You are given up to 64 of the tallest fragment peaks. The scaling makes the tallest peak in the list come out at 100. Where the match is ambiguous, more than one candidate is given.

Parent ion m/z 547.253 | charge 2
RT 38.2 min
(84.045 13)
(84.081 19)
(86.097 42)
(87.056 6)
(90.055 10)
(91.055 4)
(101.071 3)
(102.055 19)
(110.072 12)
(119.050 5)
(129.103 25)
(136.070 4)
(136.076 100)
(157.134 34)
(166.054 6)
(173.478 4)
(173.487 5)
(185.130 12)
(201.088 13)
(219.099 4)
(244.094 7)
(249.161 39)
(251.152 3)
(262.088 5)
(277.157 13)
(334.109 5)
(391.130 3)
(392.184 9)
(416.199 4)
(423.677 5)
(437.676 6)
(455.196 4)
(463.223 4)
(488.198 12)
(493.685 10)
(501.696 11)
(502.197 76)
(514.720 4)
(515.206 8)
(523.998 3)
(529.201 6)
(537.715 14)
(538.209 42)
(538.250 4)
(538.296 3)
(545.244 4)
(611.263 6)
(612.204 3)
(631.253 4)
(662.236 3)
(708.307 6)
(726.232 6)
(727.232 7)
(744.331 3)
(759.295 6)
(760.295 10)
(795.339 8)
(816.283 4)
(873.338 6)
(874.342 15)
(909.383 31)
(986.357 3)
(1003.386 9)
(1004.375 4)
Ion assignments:
84.045	imm(E-18)
86.097	imm(L/I)
87.056	imm(N)
102.055	imm(E)
110.072	imm(H)
136.076	imm(Y)
157.134	a2
166.054	y1
185.130	b2
416.199	y3
455.196	y7^2
538.250	prec-18^2
545.244	y4
708.307	y5
795.339	y6
909.383	y7
Best candidate: AINSYEHIM[+15.9949]
Assignment confidence: secure
Theoretical neutral mass: 1092.4910 Da; Bond coverage: 6 of 8; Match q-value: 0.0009; Taxon: Homo sapiens; Stretches of unproven order: A1-I2, H7-I8

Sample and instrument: The sample is from Homo sapiens. Sample conditions: run type: fraction series; strain: SK-N-MC expressing HLA-A*02:01; material: cells; health: Ewing sarcoma; treatment: interferon gamma; dose: 100 IU/mL; time: 24 h; extract: HLA class I peptides (bb7.2 immunoprecipitation); fraction: 8. No digest: the peptides were measured without adding a protease. Spectra were acquired by HCD fragmentation; the instrument was Orbitrap Fusion.